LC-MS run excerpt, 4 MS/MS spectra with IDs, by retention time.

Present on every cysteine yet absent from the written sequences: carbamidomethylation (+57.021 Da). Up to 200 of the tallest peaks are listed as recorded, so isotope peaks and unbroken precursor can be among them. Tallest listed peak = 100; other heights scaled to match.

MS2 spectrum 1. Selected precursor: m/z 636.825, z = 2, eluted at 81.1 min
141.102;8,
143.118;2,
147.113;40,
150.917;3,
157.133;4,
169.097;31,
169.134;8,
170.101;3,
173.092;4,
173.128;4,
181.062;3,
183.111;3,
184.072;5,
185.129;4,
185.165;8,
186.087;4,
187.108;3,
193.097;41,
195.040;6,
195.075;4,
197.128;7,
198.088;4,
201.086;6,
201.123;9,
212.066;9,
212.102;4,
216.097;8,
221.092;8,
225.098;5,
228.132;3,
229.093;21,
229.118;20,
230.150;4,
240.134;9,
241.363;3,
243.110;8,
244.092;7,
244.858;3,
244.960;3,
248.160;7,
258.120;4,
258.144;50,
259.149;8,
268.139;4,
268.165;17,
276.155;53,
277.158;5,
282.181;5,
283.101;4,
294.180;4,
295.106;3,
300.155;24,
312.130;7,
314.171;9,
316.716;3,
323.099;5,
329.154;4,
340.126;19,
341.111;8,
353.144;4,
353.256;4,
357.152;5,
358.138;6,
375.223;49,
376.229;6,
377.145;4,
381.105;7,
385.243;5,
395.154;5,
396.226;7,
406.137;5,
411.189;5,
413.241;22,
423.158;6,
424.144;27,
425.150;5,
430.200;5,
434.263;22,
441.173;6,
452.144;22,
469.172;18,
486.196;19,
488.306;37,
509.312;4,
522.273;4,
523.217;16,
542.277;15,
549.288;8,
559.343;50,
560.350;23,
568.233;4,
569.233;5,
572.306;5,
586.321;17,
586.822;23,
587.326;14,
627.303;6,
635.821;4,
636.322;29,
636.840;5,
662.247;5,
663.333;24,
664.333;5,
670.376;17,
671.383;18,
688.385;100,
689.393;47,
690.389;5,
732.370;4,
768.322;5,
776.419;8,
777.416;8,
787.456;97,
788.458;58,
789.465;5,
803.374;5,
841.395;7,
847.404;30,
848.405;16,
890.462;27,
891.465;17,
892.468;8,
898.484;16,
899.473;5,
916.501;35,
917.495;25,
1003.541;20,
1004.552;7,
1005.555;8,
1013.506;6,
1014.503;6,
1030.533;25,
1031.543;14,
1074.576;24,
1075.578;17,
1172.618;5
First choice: GANNEVEALVEK (secure)
Mods: none | Order taken from the database: G1-N3
Peaks accounted for: y1 +K (147.113) | y2 +E (276.155) | y3 +V (375.223) | y4 +L (488.306) | y5 +A (559.343) | y6 +E (688.385) | y7 +V (787.456) | y8 +E (916.501) | y9 +N (1030.533) | b3 +GAN (243.110) | b4 +N (357.152) | b5 +E (486.196) | y2-H2O (258.144) | y6-H2O (670.376) | y8-H2O (898.484) | y8-NH3 (899.473) | y9-NH3 (1013.506) | b3-H2O (225.098) | b4-NH3 (340.126) | b5-NH3 (469.172) | b6-NH3 (568.233) | b8-NH3 (768.322) | a4 (329.154) | int. AL-CO (157.133) | int. EA-CO (173.092) | int. AL (185.129) | int. AN (186.087) | int. EA (201.086) | int. EV-CO (201.123) | int. NE-CO (216.097) | int. NN (229.093) | int. EV (229.118) | int. NE (244.092) | int. VEA (300.155) | int. EAL (314.171) | int. NNE (358.138) | int. VEAL (413.241) | y2-H2O isotope (259.149) | y2 isotope (277.158) | y3 isotope (376.229) | y5 isotope (560.350) | y6 isotope (689.393) | y6 2nd isotope (690.389) | y7 isotope (788.458) | y7 2nd isotope (789.465) | y9-NH3 isotope (1014.503) | y9 isotope (1031.543)
Probably co-isolated: VPAININDSVTK, 2+, precursor 635.85. Ions: b2 (197.128) | y2 (248.160) | b3 (268.165) | y4 (434.263) | y5 (549.288) | y6 (663.333) | y7 (776.419) | y8 (890.462) | y9 (1003.541) | y10 (1074.576)

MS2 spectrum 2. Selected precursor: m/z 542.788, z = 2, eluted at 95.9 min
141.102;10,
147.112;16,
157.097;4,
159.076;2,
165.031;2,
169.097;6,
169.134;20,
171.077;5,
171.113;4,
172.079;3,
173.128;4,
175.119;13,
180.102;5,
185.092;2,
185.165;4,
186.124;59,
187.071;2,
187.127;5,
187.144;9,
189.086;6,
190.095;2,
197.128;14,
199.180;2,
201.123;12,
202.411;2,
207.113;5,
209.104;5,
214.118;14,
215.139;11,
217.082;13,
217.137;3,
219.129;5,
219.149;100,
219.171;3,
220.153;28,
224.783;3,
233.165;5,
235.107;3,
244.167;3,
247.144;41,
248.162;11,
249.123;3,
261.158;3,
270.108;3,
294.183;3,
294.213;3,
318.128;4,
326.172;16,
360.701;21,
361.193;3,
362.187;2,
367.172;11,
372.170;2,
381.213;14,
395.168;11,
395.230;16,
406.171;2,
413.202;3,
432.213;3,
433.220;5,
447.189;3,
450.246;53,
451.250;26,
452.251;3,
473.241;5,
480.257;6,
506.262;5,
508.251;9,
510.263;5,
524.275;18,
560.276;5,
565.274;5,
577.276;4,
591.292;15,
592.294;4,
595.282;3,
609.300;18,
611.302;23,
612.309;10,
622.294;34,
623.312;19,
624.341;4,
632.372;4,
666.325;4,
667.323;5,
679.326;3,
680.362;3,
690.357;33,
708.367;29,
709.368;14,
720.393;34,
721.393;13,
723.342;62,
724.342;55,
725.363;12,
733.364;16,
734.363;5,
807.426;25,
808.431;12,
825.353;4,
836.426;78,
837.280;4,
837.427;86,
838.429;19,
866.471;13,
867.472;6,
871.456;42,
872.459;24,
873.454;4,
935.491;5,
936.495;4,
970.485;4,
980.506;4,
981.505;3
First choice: NVFITESFK (probable)
Mods: none | Order taken from the database: N1-V2
Peaks accounted for: y1 +K (147.112) | y2 +F (294.183) | y3 +S (381.213) | y4 +E (510.263) | y5 +T (611.302) | y7 +FI (871.456) | b2 +NV (214.118) | b3 +F (361.193) | a2 (186.124) | a2 isotope (187.127) | y5 isotope (612.309) | y7 isotope (872.459)
Probably co-isolated: GEAHITVISPVEFTK, 3+, precursor 543.30. Ions: b2 (187.071) | y2 (248.162) | b4 (395.168) | y3 (395.230) | b5 (508.251) | y4 (524.275) | b6 (609.300) | b7 (708.367) | y6 (720.393) | y7 (807.426)

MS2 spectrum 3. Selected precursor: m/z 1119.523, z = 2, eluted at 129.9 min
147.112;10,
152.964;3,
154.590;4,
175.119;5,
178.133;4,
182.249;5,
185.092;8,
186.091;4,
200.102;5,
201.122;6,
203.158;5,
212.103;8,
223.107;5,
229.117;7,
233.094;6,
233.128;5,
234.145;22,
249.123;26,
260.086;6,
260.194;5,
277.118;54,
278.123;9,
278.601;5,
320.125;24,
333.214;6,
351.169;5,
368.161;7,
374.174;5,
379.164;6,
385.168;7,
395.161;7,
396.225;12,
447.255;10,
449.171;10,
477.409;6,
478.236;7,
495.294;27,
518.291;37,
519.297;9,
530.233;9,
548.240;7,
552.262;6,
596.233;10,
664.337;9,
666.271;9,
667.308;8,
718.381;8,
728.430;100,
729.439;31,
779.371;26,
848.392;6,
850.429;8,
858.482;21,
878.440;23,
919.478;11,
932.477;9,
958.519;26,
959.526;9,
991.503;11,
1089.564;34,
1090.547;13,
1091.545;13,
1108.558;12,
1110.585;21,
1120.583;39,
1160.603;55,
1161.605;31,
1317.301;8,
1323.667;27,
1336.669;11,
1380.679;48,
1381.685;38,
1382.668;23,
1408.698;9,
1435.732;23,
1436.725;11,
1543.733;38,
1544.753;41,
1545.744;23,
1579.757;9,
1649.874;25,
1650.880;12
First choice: FEVDGFYGYAMTEPIANVSK (secure)
Mods: none | Order taken from the database: F1-E2, V3-G5, T12-E13, P14-I15
Peaks accounted for: y1 +K (147.112) | y2 +S (234.145) | y3 +V (333.214) | y4 +N (447.255) | y5 +A (518.291) | y7 +PI (728.430) | y9 +TE (958.519) | y10 +M (1089.564) | y11 +A (1160.603) | y12 +Y (1323.667) | y13 +G (1380.679) | y14 +Y (1543.733) | b2 +FE (277.118) | b5 +VDG (548.240) | b5-H2O (530.233) | a2 (249.123) | int. EV-CO (201.122) | int. EV (229.117) | int. MT (233.094) | int. DGF (320.125) | int. GFY (368.161) | int. PIAN (396.225) | int. PIANV (495.294) | b2 isotope (278.123) | y5 isotope (519.297) | y7 isotope (729.439) | y9 isotope (959.526) | y11 isotope (1161.605) | y13 isotope (1381.685)

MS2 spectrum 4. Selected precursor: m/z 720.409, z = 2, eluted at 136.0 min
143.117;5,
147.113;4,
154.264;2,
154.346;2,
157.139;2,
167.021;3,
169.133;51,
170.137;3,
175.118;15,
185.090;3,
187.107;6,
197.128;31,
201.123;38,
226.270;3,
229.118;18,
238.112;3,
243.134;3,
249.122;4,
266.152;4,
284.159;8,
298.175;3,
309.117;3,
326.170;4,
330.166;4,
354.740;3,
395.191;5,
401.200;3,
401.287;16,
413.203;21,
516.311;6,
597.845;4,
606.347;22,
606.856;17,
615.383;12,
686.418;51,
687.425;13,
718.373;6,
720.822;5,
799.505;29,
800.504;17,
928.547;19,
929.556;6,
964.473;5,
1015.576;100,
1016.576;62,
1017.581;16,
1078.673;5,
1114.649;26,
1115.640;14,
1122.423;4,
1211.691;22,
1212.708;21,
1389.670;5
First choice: DIPVSEIAVDLIR (secure)
Mods: none | Order taken from the database: D1-I2
Peaks accounted for: y1 +R (175.118) | y3 +LI (401.287) | y4 +D (516.311) | y5 +V (615.383) | y6 +A (686.418) | y7 +I (799.505) | y8 +E (928.547) | y9 +S (1015.576) | y10 +V (1114.649) | y11 +P (1211.691) | y11++ (606.347) | b2 +DI (229.118) | b3 +P (326.170) | y11-NH3++ (597.845) | a2 (201.123) | a3 (298.175) | int. PV-CO (169.133) | int. VS (187.107) | int. PV (197.128) | int. EI (243.134) | int. PVS (284.159) | int. SEI (330.166) | int. SEIA (401.200) | int. PVSE (413.203) | int. PV-CO isotope (170.137) | y6 isotope (687.425) | y7 isotope (800.504) | y8 isotope (929.556) | y9 isotope (1016.576) | y9 2nd isotope (1017.581)

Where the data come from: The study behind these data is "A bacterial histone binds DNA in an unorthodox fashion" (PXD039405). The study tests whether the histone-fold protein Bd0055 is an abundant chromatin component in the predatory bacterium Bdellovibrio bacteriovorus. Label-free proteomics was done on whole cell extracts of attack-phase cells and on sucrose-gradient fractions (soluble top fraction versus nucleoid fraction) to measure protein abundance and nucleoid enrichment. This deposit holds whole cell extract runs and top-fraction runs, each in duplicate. Recorded for this sample: organism: Bdellovibrio bacteriovorus; material: cells; extract: whole cell extract; method: Q Exactive, HCD, 120 min gradient. Proteins were cut into peptides with trypsin. Fragmentation | HCD.